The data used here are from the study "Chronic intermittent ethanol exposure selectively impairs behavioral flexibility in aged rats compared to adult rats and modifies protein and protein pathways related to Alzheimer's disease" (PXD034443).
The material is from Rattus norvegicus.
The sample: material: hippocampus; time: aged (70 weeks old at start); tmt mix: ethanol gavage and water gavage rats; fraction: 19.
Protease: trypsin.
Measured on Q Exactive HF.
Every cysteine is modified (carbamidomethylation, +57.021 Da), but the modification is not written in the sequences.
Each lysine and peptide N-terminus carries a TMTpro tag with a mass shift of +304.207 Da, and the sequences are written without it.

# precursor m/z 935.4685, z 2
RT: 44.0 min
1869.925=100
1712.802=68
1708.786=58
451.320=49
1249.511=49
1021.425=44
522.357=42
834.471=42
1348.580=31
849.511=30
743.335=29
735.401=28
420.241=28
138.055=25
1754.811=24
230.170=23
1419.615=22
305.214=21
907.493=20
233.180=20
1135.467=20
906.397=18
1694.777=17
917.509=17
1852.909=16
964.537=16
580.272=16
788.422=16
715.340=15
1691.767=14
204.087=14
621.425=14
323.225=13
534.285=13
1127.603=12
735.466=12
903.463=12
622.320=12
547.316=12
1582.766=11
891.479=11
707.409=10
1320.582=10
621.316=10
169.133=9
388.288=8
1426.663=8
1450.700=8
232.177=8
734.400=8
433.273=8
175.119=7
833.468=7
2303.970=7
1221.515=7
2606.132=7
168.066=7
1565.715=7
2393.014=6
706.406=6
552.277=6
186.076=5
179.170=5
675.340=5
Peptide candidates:
1) DCYYDNNVAK (confident, 99%)
Mods: only the fixed ones | Molecular formula: C69[13C]14H126N16[15N]4O26S | Theoretical neutral mass: 1868.9224 Da | Mass error: +0.0 ppm | Share of listed intensity explained: 49% | Cleavages seen: 9 of 9 | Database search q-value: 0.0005 | Source protein: Basement membrane-specific heparan sulfate proteoglycan core protein (Lama1, D4A409) | Position in protein: 342-351 | Protein's organism: Rattus norvegicus | Order not shown by the fragments: none
Annotation: 1869.93 (parent), 451.32 (y1), 1249.51 (b7), 1021.43 (b5), 522.36 (y2), 1348.58 (b8), 849.51 (y5), 743.34 (b3), 420.24 (b1), 1419.62 (b9), 305.21 (cleaved tag), 1135.47 (b6), 906.40 (b4), 964.54 (y6), 580.27 (b2), 715.34 (a3), 621.43 (y3), 1127.60 (y7), 735.47 (y4), 1320.58 (a8), 1450.70 (y9), 1221.52 (a7), 552.28 (a2)